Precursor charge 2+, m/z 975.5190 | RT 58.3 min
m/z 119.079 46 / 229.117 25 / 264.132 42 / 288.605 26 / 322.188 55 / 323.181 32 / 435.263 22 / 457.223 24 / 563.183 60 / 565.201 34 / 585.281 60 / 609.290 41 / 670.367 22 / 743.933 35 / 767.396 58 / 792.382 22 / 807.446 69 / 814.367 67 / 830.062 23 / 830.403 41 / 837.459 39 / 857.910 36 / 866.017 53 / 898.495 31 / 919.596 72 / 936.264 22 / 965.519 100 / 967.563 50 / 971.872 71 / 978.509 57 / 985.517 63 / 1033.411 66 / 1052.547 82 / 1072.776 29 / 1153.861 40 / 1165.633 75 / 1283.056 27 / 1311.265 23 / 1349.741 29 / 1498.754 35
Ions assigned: 322.188 y2 | 435.263 y3 | 807.446 y6 | 965.519 y8 | 1052.547 y9 | 1165.633 y10 | 229.117 b2 | 898.495 b8 | 985.517 b9 | 767.396 b7-18 | 1498.754 b14-17
Proposed peptides: {"EVTVQDLLSSASVWLFR": 0.90}
Calculated monoisotopic mass: 1949.0258 Da
Share of listed intensity explained: 34%
Bond coverage: 7 of 16
From protein: UDP-glucuronosyltransferase 1A1 (UGT1A1, P22309)
Protein's organism: Homo sapiens
Order taken from the database: E1-V2, T3-L7, S10-A11, S12-W14, F16-R17

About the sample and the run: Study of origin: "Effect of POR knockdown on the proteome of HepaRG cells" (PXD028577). This one is from Homo sapiens. Proteomic effects of CRISPR/Cas9-mediated POR knockdown in the human hepatic cell line HepaRG were studied. Two independent POR knockdown lines were compared with a vector control line using label-free LC-MS/MS, with three biological replicates each. Sample conditions: strain: HepaRG; material: differentiated HepaRG cells; genotype: vector control. For digestion, trypsin was used. Mass spectrometer used: 6550 iFunnel Q-TOF LC/MS.